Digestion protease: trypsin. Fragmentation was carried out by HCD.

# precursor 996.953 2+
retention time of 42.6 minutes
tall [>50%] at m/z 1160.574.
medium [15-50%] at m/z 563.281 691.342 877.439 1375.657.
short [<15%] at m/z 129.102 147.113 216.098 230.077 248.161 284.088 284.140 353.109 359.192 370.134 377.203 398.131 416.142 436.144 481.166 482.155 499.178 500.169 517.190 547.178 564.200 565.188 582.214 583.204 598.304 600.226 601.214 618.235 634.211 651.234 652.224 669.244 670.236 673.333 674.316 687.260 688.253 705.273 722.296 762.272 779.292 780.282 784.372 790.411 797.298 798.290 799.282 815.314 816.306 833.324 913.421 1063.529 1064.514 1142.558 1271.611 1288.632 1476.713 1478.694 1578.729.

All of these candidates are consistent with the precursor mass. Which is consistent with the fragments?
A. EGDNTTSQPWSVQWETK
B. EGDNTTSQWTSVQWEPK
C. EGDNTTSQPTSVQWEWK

A
Matched b and y ions by option: 17 for A, 10 for B and 11 for C.

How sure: very high
Peak identities: 147.113 -> y1; 248.161 -> y2; 377.203 -> y3; 563.281 -> y4; 691.342 -> y5; 790.411 -> y6; 877.439 -> y7; 1063.529 -> y8; 1160.574 -> y9; 1288.632 -> y10; 1375.657 -> y11; 1476.713 -> y12; 416.142 -> b4; 517.190 -> b5; 618.235 -> b6; 705.273 -> b7; 833.324 -> b8; 129.102 -> y1-H2O; 359.192 -> y3-H2O; 673.333 -> y5-H2O; 674.316 -> y5-NH3; 1142.558 -> y9-H2O; 1271.611 -> y10-NH3; 284.088 -> b3-H2O; 398.131 -> b4-H2O; 499.178 -> b5-H2O; 500.169 -> b5-NH3; 600.226 -> b6-H2O; 601.214 -> b6-NH3; 687.260 -> b7-H2O; 815.314 -> b8-H2O; 816.306 -> b8-NH3; 216.098 -> NT internal; 230.077 -> DN internal; 284.140 -> PW internal